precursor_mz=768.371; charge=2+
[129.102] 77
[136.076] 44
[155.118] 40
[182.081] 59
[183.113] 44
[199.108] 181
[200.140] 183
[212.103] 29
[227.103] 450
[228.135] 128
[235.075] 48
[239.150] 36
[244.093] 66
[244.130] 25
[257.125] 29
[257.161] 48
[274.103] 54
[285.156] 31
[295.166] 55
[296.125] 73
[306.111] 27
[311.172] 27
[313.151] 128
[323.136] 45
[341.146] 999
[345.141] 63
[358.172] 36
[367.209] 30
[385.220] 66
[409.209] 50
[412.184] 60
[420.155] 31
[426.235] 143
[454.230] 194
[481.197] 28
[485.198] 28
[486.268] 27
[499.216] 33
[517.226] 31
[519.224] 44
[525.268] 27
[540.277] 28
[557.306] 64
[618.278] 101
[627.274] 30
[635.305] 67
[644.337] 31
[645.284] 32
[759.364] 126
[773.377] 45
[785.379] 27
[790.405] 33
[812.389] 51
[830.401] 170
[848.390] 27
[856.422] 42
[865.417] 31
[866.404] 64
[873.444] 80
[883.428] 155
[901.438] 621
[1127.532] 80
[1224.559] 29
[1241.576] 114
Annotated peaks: 182.08 (y1); 295.17 (y2); 409.21 (y3); 635.31 (y5); 257.16 (b2); 385.22 (b3); 486.27 (b4); 557.31 (b5); 644.34 (b6); 759.36 (b7); 830.40 (b8); 901.44 (b9); 1127.53 (b11); 1241.58 (b12); 618.28 (y5-NH3); 239.15 (b2-H2O); 367.21 (b3-H2O); 540.28 (b5-NH3); 812.39 (b8-H2O); 883.43 (b9-H2O); 1224.56 (b12-NH3); 873.44 (a9); 274.10 (int ASD); 323.14 (int PEN-H2O); 341.15 (int PEN); 345.14 (int ASDA); 358.17 (int QQT); 412.18 (int APEN); 454.23 (int PENI); 136.08 (imm. Y)
Candidates, best first:
  KQQTASDAAPENIY | very high, 99%
Mods: none | Molecular formula: C65H102N18O25 | Calculated monoisotopic mass: 1534.7264 Da | Cleavages seen: 11 of 13 | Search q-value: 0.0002 | Organism: Caenorhabditis elegans | Cleavage: one end was not made by the enzyme

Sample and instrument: In terms of species, the sample is from Caenorhabditis elegans. Recorded for this sample: strain: syp-4::ha(ie29); gfp::cosa-1(meIs8); genotype: HA-tagged SYP-4, GFP-tagged COSA-1; material: meiotic nuclei from germline; time: young adult (48 hours after L1); medium: peptone-enriched nematode growth medium with E. coli OP50; treatment: bait: anti-HA antibody (SYP-4::HA); extract: anti-HA immunoprecipitation, in-gel digestion. Enzyme used for proteolysis: chymotrypsin.